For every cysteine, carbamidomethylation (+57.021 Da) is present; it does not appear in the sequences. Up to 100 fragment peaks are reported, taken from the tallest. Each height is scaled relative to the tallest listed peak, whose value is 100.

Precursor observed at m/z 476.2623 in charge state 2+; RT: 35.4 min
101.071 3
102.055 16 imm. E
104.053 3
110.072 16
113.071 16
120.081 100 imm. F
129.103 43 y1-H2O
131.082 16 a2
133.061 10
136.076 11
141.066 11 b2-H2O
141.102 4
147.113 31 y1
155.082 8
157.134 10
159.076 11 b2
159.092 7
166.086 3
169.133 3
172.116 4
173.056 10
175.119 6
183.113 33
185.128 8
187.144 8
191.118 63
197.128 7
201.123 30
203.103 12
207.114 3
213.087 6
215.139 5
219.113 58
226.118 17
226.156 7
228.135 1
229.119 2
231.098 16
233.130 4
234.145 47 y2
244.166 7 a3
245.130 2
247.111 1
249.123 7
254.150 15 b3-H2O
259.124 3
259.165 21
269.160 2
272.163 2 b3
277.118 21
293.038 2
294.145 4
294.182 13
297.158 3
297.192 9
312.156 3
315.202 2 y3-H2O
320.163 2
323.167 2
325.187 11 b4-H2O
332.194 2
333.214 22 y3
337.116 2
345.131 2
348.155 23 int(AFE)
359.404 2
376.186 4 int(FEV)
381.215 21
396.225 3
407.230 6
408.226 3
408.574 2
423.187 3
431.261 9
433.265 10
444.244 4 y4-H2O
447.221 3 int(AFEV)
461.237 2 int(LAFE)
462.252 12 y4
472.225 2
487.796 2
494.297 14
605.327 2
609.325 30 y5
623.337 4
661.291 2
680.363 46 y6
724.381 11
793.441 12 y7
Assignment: GTLAFEVSK [confident, 99%]
Modifications: none
Monoisotopic mass: 950.5073 Da
Precursor mass error: +2.9 ppm
Intensity explained: 44%
Bond coverage: 7 of 8
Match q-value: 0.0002
Source protein: Adenylate kinase (adk, S6A923)
Measured neutral mass: 950.510 Da

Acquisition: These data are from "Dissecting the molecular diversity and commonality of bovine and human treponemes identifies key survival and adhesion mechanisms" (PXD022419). Sample details: organism: Treponema pedis; material: cell pellet. Enzymatic digestion was performed using trypsin. MS/MS acquired on Q Exactive.